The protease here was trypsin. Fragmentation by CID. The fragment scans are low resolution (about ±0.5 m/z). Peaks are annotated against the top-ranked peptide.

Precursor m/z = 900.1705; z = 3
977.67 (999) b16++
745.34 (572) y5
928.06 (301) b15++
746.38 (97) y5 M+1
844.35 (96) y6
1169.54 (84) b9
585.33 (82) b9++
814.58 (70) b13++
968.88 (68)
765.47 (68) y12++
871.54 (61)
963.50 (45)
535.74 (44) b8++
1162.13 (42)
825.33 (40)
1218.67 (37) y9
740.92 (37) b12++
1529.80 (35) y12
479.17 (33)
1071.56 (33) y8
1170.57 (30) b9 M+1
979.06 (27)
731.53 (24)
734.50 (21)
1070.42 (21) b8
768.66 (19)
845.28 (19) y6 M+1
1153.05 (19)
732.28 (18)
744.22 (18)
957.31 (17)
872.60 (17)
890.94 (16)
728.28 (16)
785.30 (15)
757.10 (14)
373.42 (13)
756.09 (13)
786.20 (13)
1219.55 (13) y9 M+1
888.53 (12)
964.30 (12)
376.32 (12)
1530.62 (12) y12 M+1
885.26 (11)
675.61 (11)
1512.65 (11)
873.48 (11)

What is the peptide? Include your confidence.
#1 [TMT6plex]-FDHGAEAIVPTLFNLVPNSAK[TMT6plex], secure, 99%

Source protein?
CLIP-associating protein 2 (Clasp2, Q8BRT1), residues 177 to 197.

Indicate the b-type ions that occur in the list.
b8, b9, b12, b13, b15 and b16.